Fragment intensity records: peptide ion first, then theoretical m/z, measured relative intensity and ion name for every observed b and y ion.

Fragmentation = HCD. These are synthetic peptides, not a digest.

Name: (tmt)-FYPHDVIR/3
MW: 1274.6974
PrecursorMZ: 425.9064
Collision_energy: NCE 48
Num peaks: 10
175.1190 40 y1
288.2030 6 y2
320.1823 3 y5(2+)
377.2386 100 b1
387.2714 19 y3
445.2239 1 b5(2+)
502.2984 13 y4
540.3019 33 b2
639.3573 3 y5
736.4100 2 y6

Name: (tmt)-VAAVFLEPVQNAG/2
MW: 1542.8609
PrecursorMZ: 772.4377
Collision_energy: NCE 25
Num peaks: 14
147.0764 4 y2
261.1194 13 y3
329.2386 5 b1
389.1779 16 y4
400.2757 5 b2
471.3128 9 b3
570.3813 25 b4
585.2991 42 y6
714.3417 3 y7
717.4497 24 b5
830.5338 24 b6
959.5764 100 b7
1056.6292 4 b8
1155.6975 11 b9

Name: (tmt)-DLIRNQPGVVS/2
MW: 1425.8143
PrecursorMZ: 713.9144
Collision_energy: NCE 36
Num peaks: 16
205.1183 10 y2
345.1971 27 b1
421.2583 15 b5(2+)
485.2774 20 y9(2+)
533.8140 8 b7(2+)
562.3247 65 b8(2+)
571.3653 18 b3
611.8589 100 b9(2+)
661.3931 50 b10(2+)
727.4664 5 b4
841.5093 8 b5
856.4636 5 y8
969.5476 12 y9
1082.6317 18 y10
1123.6421 5 b8
1222.7106 5 b9

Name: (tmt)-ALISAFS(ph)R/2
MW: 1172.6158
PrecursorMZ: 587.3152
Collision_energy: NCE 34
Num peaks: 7
175.1190 67 y1
301.2073 100 b1
414.2914 92 b2
527.3754 100 b3
614.4075 84 b4
685.4446 94 b5
832.5130 17 b6

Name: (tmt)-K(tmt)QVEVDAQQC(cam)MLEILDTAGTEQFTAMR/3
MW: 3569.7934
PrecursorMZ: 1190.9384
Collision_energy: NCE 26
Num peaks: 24
579.3502 15 b6(2+)
742.9273 15 b9(2+)
753.3712 15 y6
822.9426 23 b10(2+)
882.4138 8 y7
888.4629 31 b11(2+)
945.0049 38 b12(2+)
983.4615 15 y8
1009.5262 100 b13(2+)
1040.4829 62 y9
1066.0682 85 b14(2+)
1111.5200 31 y10
1122.6102 46 b15(2+)
1157.6930 8 b6
1180.1238 38 b16(2+)
1212.5677 31 y11
1230.6476 23 b17(2+)
1266.1661 15 b18(2+)
1294.6769 8 b19(2+)
1327.5947 54 y12
1345.2007 8 b20(2+)
1356.7887 8 b8
1440.6787 46 y13
1553.7628 23 y14

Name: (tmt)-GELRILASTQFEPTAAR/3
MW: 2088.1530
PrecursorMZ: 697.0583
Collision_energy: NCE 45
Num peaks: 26
175.1190 100 y1
246.1561 11 y2
258.1505 2 y5(2+)
287.1917 12 b1
317.1932 15 y3
343.2133 26 b4(2+)
399.7554 5 b5(2+)
416.2343 61 b2
418.2408 20 y4
456.2974 5 b6(2+)
491.8160 9 b7(2+)
515.2936 82 y5
529.3184 31 b3
535.3320 9 b8(2+)
585.8558 14 b9(2+)
649.8851 31 b10(2+)
685.4194 3 b4
723.4193 7 b11(2+)
787.9406 6 b12(2+)
791.4046 12 y7
919.4632 5 y8
1020.5109 3 y9
1107.5430 4 y10
1178.5801 6 y11
1291.6641 4 y12
1298.7629 3 b10

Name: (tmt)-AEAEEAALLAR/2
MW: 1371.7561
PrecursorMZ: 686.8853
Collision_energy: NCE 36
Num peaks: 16
175.1190 100 y1
246.1561 15 y2
301.2073 31 b1
430.2499 38 b2
501.2870 15 b3
614.3984 31 y6
630.3297 31 b4
743.4410 23 y7
759.3722 46 b5
830.4093 38 b6
872.4836 15 y8
901.4465 85 b7
943.5208 31 y9
1014.5305 31 b8
1072.5634 23 y10
1198.6517 8 b10

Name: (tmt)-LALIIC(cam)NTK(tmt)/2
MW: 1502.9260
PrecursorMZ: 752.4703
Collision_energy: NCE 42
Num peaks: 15
343.2543 67 b1
376.2757 36 y1
414.2914 100 b2
477.3234 23 y2
527.3754 95 b3
591.3663 16 y3
640.4595 47 b4
751.3970 27 y4
753.5436 14 b5
864.4811 20 y5
913.5742 3 b6
977.5651 9 y6
1027.6172 2 b7
1090.6492 5 y7
1161.6863 6 y8